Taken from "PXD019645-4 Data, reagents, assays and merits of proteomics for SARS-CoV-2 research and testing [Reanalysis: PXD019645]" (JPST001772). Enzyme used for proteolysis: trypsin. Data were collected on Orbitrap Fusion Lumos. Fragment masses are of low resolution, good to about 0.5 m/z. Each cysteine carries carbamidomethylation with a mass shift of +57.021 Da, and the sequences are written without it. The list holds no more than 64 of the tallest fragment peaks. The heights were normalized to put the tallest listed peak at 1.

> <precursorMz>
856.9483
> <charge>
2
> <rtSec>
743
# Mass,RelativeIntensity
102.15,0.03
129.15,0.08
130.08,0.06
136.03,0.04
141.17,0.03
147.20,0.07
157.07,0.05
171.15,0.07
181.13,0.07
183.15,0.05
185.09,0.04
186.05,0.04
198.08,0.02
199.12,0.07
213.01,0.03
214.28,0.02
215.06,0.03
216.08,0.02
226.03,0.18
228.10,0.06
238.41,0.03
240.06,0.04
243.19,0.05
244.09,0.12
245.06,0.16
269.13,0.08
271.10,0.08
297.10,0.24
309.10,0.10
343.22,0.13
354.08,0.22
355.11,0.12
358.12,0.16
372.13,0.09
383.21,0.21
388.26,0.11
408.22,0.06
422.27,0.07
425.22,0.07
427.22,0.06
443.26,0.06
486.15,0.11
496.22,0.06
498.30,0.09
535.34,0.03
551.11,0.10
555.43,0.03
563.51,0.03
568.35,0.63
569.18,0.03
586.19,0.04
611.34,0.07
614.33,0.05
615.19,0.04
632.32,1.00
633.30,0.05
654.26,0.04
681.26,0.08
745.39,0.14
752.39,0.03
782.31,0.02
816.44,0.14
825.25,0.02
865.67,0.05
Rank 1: ENAGVDPTLAIPM[Oxidation]IQK [99%]
PTMs: oxidation on M13 | Formula: C74H125N19O25S | Error: +0.3 ppm | Bonds covered: 9 of 15 | Stretches of unproven order: E1-N2, A3-G4, V5-D6, P7-L9, I14-Q15
Annotated peaks: 147.20 (y1) | 388.26 (y3) | 535.34 (y4) | 632.32 (y5) | 745.39 (y6) | 816.44 (y7) | 244.09 (b2) | 372.13 (b4) | 586.19 (b6) | 129.15 (y1-18) | 614.33 (y5-18) | 226.03 (b2-18) | 297.10 (b3-18) | 354.08 (b4-18) | 568.35 (b6-18) | 443.26 (a5) | 633.30 (y5 13C)